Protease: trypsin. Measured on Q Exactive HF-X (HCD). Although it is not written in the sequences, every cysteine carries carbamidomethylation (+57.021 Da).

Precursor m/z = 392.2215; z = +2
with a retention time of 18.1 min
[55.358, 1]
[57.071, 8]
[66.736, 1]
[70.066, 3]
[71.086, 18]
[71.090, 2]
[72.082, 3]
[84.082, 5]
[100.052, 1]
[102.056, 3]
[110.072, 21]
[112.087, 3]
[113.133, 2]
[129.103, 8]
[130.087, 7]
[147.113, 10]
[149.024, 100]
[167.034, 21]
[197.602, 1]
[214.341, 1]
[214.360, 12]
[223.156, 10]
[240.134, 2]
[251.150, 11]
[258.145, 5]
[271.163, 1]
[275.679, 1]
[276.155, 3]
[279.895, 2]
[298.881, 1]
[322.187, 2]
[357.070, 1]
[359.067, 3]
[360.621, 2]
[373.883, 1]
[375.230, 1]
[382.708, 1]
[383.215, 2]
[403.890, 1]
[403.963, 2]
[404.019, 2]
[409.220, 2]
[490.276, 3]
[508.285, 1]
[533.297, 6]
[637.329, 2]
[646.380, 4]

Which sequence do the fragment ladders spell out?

Precursor m/z 392.2215, charge 2+, neutral mass 782.428 Da.

From a start of water plus a proton (19.018), the y ions read from the C-terminal end:
y1 147.113: +128.095 = K
y2 276.155: +129.042 = E
y3 375.230: +99.075 = V
y5 533.297: +158.067 = a mass that would fit A + S, or G + T
y6 646.380: +113.083 = L/I
The last y ion falls 137.06 short of MH+, which corresponds to H

b series, read from the N-terminus, starting from a proton (1.007):
b2 251.150: +250.143 = a mass that would fit H + L/I
b3 322.187: +71.037 = A
b4 409.220: +87.033 = S
b5 508.285: +99.065 = V
b6 637.329: +129.044 = E
Step from the last b ion to MH+ less water: 128.10 = K

The peptide matched here is HLASVEK; its mass is calculated as 782.429 Da. Telling L from I takes more than these masses.

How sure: near certain, 99%
Fragment ions: immonium V (72.082) | immonium K-17 (84.082) | immonium E (102.056) | immonium H (110.072) | y1-18 (129.103) | y1-17 (130.087) | y1 (147.113) | a2 (223.156) | b2 (251.150) | y2-18 (258.145) | y2 (276.155) | b3 (322.187) | y3 (375.230) | precursor-18(2+) (383.215) | b4 (409.220) | b5-18 (490.276) | b5 (508.285) | y5 (533.297) | b6 (637.329) | y6 (646.380)